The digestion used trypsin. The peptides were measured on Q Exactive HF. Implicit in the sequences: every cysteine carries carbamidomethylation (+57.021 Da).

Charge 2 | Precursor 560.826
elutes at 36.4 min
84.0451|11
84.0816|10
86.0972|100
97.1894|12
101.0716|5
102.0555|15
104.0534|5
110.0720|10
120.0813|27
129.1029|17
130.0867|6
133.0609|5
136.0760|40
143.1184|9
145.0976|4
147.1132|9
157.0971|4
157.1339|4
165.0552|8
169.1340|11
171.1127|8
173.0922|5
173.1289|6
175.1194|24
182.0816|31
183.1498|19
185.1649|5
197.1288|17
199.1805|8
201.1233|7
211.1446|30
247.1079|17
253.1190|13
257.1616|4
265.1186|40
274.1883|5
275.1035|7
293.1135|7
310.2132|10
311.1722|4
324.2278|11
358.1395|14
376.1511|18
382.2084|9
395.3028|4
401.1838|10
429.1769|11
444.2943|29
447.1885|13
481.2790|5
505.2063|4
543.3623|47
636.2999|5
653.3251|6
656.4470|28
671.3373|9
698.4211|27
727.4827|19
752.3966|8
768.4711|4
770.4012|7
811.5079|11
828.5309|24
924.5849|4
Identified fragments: 175.1194 -> y1 +R; 274.1883 -> y2 +V; 444.2943 -> y4 +GL; 543.3623 -> y5 +V; 656.4470 -> y6 +I; 727.4827 -> y7 +A; 828.5309 -> y8 +T; 293.1135 -> b2 +EY; 257.1616 -> y2-NH3; 811.5079 -> y8-NH3; 275.1035 -> b2-H2O; 376.1511 -> b3-H2O; 447.1885 -> b4-H2O; 102.0555 -> a1; 265.1186 -> a2; 129.1029 -> VG-CO internal; 143.1184 -> GL-CO internal; 145.0976 -> TA-CO internal; 157.0971 -> VG internal; 171.1127 -> GL internal; 173.0922 -> TA internal; 84.0451 -> imm. E-H2O; 86.0972 -> imm. L/I; 136.0760 -> imm. Y
Hits:
1. EYTAIVGLVR | 0.99
Modifications: none; Chemical formula: C51H85N13O15; Calculated monoisotopic mass: 1119.6288 Da; Bond coverage: 7 of 9; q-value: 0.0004; Neutral mass: 1119.637 Da